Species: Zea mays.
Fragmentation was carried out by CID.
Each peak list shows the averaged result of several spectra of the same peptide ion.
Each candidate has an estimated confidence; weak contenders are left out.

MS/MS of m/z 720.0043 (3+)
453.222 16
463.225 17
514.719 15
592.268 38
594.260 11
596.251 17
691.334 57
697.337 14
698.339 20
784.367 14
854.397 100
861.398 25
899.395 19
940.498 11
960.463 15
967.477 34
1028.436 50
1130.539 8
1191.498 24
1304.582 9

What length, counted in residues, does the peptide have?
The peptide has 18 residues.

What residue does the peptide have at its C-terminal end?
Lysine, written K.

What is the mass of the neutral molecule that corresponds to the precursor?
First m/z − 1.00728, then × 3: 2156.991 Da.

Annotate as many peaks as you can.
463.225,y4
592.268,y5
691.334,y6
854.397,y7
967.477,y8
1130.539,y9
453.222,b4
697.337,b6
784.367,b7
899.395,b8
1028.436,b9
514.719,b9 2+
1191.498,b10
596.251,b10 2+
1304.582,b11

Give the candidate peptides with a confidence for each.
IHMAPFSDEYLYVEMANK - confident

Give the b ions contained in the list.
b4, b6, b7, b8, b9, b10 and b11.

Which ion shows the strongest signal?
That's y7 at m/z 854.397, in other words the last 7 residues (YVEMANK), charge 1+.

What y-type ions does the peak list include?
y4, y5, y6, y7, y8 and y9.